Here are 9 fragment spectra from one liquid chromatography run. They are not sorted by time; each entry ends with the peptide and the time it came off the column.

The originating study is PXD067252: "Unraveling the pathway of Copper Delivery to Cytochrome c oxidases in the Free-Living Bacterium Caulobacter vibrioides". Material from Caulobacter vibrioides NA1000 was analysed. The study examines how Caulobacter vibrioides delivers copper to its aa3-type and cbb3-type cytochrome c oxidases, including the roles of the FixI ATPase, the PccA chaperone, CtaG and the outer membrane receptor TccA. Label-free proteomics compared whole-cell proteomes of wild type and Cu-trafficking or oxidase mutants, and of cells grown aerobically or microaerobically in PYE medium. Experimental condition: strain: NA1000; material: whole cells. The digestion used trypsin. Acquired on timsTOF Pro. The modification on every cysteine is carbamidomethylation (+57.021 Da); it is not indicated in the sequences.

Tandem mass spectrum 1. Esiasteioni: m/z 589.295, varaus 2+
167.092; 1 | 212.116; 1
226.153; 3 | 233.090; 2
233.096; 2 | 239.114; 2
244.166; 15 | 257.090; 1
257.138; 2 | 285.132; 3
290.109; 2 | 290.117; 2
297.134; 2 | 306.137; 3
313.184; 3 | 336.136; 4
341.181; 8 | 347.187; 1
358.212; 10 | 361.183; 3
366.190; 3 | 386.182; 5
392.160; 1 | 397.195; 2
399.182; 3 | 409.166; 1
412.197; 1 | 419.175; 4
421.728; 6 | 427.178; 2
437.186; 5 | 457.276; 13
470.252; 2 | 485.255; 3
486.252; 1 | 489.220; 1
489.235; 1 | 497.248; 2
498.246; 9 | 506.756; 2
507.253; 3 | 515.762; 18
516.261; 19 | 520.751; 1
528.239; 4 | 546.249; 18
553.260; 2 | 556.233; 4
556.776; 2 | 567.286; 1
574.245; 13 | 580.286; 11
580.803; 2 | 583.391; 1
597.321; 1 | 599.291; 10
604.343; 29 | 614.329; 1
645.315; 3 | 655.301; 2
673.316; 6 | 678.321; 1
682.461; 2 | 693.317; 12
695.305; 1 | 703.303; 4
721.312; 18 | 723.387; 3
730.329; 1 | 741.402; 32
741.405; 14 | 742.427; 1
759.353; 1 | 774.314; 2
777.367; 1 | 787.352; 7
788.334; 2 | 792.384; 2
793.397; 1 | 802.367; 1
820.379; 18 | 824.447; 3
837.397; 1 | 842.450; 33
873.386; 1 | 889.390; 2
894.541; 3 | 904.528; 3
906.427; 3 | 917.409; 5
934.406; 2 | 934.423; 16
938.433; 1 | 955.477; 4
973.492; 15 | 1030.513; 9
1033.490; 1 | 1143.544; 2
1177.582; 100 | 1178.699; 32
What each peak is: y_2 244.166, y_3 358.212, y_4 457.276, y_5 604.343, y_6 741.405, y_7 842.450, y_7^2+ 421.728, y_8 973.492, y_9 1030.513, y_9^2+ 515.762, b_3 336.136, b_4 437.186, b_5 574.245, b_6 721.312, b_7 820.379, b_8 934.423, y_2-H2O 226.153, y_3-NH3 341.181, y_7-H2O 824.447, y_8-H2O 955.477, y_9-H2O^2+ 506.756, y_9-NH3^2+ 507.253, b_4-H2O 419.175, b_5-H2O 556.233, b_6-H2O 703.303, b_7-H2O 802.367, a_5 546.249, a_6 693.317, a_7 792.384, a_8 906.427, precursor-H2O^2+ 580.286, precursor 1177.582, int. MT 233.096, int. TH 239.114, int. HF-CO 257.138, int. HF 285.132, int. GMT 290.117, int. THF 386.182, int. GMTH 427.178, int. HFVN 498.246, y_9^2+ M+1 516.261
Possible sequences: {"FGMTHFVNPK": "secure"}
Recorded at 28.4 min

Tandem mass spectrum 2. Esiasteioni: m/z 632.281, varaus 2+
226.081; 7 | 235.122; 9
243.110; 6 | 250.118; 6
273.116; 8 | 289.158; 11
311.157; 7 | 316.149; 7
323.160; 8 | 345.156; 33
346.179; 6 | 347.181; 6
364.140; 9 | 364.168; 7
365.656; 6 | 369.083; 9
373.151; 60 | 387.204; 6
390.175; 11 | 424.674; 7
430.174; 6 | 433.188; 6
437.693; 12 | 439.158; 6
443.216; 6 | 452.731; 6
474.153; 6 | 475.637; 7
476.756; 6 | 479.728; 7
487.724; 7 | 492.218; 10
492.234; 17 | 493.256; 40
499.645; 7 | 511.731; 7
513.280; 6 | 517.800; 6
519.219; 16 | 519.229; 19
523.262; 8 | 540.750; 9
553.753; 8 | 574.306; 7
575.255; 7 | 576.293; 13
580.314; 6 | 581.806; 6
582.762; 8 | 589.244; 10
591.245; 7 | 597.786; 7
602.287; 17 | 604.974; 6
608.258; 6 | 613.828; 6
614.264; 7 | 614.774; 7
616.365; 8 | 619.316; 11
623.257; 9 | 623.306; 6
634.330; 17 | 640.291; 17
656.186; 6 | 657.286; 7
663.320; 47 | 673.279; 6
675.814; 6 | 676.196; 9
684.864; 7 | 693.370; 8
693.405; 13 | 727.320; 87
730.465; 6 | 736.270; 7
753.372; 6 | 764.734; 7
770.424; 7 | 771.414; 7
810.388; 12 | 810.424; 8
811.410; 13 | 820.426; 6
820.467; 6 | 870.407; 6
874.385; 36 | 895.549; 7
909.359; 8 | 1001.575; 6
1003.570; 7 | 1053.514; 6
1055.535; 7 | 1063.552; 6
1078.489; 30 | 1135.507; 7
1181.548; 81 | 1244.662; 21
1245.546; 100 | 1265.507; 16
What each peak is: y_3 289.158, y_4 346.179, y_5 493.256, y_6 640.291, y_7 727.320, y_7^2+ 364.168, y_8 874.385, y_8^2+ 437.693, y_10 1078.489, y_11 1135.507, b_3 243.110, b_4 390.175, y_6-CH4SO 576.293, y_6-NH3 623.257, y_7-CH4SO 663.320, y_8-CH4SO 810.388, b_3-NH3 226.081, b_4-NH3 373.151, b_5-H2O 519.229
Possible sequences: {"QGGFFSM(ox)FGGGR": "secure"}
Recorded at 37.1 min

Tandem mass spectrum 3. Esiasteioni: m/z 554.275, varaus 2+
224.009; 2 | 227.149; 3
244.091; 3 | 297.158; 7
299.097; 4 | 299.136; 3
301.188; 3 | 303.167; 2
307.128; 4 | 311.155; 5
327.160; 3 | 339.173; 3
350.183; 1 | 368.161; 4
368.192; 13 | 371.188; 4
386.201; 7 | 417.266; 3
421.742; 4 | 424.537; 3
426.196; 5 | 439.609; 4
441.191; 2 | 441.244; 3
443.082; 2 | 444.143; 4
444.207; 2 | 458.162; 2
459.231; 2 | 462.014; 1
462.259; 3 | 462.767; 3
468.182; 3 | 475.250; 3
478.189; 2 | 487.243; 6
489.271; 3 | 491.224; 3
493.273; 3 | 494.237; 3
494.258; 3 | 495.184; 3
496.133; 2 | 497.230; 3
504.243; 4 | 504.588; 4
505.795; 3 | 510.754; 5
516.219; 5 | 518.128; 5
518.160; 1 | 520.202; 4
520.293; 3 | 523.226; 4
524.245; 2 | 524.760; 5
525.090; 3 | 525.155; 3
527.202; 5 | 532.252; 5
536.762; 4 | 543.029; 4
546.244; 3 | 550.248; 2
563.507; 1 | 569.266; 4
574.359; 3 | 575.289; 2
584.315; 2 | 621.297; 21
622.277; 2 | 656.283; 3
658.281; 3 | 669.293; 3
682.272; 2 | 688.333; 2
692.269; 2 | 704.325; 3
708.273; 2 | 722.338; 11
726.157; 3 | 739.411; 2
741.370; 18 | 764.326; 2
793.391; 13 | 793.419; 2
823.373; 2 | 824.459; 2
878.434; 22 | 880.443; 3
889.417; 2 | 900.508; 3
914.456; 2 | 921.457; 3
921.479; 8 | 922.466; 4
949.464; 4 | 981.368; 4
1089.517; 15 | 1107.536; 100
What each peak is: y_4 524.245, y_5 621.297, y_5^2+ 311.155, y_6 722.338, y_7 793.391, y_8 921.479, b_4 386.201, b_5 487.243, b_6 584.315, y_6-H2O 704.325, b_3-H2O 297.158, b_4-H2O 368.192, precursor 1107.536
Possible sequences: {"ADKATPGEYR": "secure"}
Recorded at 12.8 min

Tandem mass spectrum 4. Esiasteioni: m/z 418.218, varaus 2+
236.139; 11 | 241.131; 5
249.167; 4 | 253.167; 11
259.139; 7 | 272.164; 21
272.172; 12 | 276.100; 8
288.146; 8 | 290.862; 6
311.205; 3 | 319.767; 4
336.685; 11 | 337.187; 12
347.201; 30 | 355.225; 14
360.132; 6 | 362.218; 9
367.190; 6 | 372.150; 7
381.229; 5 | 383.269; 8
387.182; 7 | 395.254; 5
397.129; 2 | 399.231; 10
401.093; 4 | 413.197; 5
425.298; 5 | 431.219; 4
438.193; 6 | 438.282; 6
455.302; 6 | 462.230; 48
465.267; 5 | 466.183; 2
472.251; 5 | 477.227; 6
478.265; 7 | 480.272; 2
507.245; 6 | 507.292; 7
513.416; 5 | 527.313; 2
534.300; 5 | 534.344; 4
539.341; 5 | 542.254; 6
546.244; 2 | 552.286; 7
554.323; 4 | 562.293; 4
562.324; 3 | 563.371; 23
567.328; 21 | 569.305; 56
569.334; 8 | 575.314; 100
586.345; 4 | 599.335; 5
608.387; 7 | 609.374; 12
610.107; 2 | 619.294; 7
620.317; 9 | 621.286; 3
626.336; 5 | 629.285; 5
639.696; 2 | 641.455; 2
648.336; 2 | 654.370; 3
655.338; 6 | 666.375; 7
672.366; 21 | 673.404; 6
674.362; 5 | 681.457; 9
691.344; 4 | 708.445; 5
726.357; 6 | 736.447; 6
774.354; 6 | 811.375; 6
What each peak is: y_3 347.201, y_4 462.230, y_5 575.314, y_6 672.366, y_6^2+ 336.685, y_2-NH3 259.139, y_6-NH3 655.338, b_5-H2O 542.254
Possible sequences: {"YPLDATR": "probable"}
Recorded at 21.2 min

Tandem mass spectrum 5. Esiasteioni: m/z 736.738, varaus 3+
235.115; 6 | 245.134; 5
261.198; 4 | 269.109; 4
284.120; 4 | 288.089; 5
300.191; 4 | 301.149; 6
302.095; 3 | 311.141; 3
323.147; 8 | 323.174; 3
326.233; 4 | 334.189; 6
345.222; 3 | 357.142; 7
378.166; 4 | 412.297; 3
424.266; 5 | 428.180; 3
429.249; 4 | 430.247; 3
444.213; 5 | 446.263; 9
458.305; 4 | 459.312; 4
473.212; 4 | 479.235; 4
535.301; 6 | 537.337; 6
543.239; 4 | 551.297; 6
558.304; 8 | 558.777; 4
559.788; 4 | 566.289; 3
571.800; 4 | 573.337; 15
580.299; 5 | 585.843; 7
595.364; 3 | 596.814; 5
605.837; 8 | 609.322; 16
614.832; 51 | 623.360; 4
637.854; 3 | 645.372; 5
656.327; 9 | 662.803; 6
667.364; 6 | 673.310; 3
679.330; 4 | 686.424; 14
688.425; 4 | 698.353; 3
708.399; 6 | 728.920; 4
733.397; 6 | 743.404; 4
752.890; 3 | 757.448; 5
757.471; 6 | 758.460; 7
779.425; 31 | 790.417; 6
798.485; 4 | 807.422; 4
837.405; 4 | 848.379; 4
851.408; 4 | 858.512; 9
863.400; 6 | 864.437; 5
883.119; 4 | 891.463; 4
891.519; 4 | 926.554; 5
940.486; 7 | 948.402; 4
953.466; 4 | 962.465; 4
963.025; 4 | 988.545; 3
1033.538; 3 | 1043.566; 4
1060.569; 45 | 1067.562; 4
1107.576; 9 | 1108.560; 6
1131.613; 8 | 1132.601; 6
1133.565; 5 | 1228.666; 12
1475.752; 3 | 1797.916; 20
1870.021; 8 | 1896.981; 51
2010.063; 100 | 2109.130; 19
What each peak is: y_4 446.263, y_5 609.322, y_6 708.399, y_7 779.425, y_11 1107.576, y_15 1475.752, y_18 1797.916, y_19 1896.981, y_20 2010.063, y_21 2109.130, b_10 988.545, y_10-NH3 1033.538, y_19-NH3^2+ 940.486, int. ANH 323.147, int. VYD 378.166
Possible sequences: {"VVIVANHPTGIGDGVAVYDALK": "secure"}
Apparently also in the isolation window: MIPADSTALDLAVR [z=2] - y_3 345.222, y_4 458.305, y_5 573.337, y_6 686.424, y_10 1060.569
Recorded at 38.4 min

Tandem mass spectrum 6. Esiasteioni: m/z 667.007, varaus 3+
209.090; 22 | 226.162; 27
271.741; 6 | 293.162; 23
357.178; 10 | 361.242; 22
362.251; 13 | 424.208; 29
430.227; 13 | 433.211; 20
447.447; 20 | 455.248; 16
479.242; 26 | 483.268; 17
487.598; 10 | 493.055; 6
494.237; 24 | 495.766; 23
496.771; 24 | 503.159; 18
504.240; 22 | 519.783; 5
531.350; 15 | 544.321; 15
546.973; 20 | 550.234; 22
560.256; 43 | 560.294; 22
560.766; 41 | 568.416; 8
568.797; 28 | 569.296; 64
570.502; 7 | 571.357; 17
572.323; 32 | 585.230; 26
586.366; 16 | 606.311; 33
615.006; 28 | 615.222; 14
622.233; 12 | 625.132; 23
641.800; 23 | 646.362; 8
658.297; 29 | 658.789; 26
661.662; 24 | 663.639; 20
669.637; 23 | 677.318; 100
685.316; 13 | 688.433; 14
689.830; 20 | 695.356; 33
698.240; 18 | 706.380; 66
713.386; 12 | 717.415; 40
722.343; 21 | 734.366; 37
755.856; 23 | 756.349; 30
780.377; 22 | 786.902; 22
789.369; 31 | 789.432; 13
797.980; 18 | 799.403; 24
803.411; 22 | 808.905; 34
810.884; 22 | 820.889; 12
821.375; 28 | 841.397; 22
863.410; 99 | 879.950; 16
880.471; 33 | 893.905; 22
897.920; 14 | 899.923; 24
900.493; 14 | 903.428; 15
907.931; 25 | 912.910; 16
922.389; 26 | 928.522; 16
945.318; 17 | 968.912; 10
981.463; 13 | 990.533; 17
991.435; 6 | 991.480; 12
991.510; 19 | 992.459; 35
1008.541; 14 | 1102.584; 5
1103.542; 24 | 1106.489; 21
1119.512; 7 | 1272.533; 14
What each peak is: y_3 361.242, y_5 531.350, y_7 717.415, y_8 880.471, y_9 1008.541, y_10^2+ 568.797, b_6 734.366, b_7 863.410, b_8 991.480, b_9 1119.512, b_10^2+ 641.800, b_11^2+ 677.318, y_9-H2O 990.533, y_9-NH3 991.510, y_9-H2O^2+ 495.766, y_10-NH3^2+ 560.294, b_14-H2O^2+ 810.884, int. ADGL 357.178
Possible sequences: {"KLAEEYEQQYADGLITK": "secure"}
Recorded at 32.8 min

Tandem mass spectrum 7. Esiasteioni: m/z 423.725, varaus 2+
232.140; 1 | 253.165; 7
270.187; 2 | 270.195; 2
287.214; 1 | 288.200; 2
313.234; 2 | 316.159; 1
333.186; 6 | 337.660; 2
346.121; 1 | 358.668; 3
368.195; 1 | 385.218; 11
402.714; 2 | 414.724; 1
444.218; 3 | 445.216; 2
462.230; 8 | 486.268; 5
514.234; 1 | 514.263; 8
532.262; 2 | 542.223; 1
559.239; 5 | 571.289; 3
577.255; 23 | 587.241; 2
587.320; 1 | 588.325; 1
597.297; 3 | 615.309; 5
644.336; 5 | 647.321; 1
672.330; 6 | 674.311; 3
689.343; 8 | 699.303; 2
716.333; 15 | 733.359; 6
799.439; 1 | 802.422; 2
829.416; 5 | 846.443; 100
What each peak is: y_2 232.140, y_3 333.186, y_4 462.230, y_5 577.255, y_6 733.359, b_2 270.195, b_3 385.218, b_4 514.263, b_5 615.309, b_6 672.330, y_3-NH3 316.159, y_4-H2O 444.218, y_6-NH3 716.333, y_6-NH3^2+ 358.668, b_2-NH3 253.165, b_3-NH3 368.195, b_5-H2O 597.297, a_4 486.268, a_6 644.336, precursor 846.443, int. DET 346.121
Possible sequences: {"LRDETGR": "secure"}
Recorded at 6.0 min

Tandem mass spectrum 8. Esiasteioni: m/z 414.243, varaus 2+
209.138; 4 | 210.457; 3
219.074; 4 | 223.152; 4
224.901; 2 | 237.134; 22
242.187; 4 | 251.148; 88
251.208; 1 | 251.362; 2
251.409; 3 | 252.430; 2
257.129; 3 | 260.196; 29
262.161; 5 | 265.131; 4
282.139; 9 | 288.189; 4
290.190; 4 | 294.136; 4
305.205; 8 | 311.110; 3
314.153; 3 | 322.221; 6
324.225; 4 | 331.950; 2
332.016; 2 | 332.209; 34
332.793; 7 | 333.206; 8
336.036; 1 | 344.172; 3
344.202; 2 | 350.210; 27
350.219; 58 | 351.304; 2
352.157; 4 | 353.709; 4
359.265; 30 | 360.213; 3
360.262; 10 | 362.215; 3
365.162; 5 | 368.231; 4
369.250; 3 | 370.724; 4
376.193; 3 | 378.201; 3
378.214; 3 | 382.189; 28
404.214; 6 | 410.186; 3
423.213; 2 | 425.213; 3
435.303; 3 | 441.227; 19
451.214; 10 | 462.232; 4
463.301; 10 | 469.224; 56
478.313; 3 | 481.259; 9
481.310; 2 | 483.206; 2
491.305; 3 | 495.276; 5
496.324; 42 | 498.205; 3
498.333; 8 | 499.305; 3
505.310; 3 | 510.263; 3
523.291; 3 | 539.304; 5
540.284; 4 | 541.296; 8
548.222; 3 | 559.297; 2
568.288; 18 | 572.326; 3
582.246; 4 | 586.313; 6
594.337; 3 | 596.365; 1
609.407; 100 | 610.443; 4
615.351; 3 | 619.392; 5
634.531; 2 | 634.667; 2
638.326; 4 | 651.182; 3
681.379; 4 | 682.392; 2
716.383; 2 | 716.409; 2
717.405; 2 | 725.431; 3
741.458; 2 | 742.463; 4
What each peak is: y_2 260.196, y_3 359.265, y_4 496.324, y_5 609.407, y_5^2+ 305.205, y_6^2+ 370.724, b_4 469.224, b_5 568.288, b_6 681.379, y_2-H2O 242.187, y_4-H2O 478.313, y_6-NH3^2+ 362.215, b_3-H2O 314.153, b_4-H2O 451.214, a_4 441.227, int. LHV 350.219, int. MLH 382.189, int. LHVL 463.301, int. MLHV 481.259
Possible sequences: {"SMLHVLK": "secure"}
Recorded at 25.2 min

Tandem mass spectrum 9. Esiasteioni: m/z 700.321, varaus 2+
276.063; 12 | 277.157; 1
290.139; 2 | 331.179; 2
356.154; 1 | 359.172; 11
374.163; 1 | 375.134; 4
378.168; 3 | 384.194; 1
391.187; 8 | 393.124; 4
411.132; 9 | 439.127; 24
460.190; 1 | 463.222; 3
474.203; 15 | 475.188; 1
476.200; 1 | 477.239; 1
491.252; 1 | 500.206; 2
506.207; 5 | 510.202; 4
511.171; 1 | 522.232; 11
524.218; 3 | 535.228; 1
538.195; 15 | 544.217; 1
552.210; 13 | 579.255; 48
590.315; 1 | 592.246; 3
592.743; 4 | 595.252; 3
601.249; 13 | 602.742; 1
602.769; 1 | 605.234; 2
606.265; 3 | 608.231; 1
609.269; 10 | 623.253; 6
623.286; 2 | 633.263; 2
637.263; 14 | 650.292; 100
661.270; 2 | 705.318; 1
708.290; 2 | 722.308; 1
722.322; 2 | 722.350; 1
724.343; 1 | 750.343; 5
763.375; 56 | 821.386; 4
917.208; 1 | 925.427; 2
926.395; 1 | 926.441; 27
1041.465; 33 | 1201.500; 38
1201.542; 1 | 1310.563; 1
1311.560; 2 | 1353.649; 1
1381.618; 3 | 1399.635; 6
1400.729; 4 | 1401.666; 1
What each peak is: y_3 391.187, y_4 522.232, y_5 579.255, y_6 650.292, y_7 763.375, y_8 926.441, y_9 1041.465, y_10 1201.500, y_10^2+ 601.249, b_3 359.172, b_4 474.203, b_5 637.263, b_6 750.343, b_7 821.386, y_3-NH3 374.163, y_6-NH3 633.263, y_10-H2O^2+ 592.246, y_10-NH3^2+ 592.743, a_3 331.179, a_5 609.269, a_6 722.350, precursor 1399.635, int. CD 276.063, int. VCD 375.134, int. CDY 439.127, int. VCDY 538.195, int. CDYI 552.210
Possible sequences: {"VVCDYIAGMTDR": "secure"}
Recorded at 33.5 min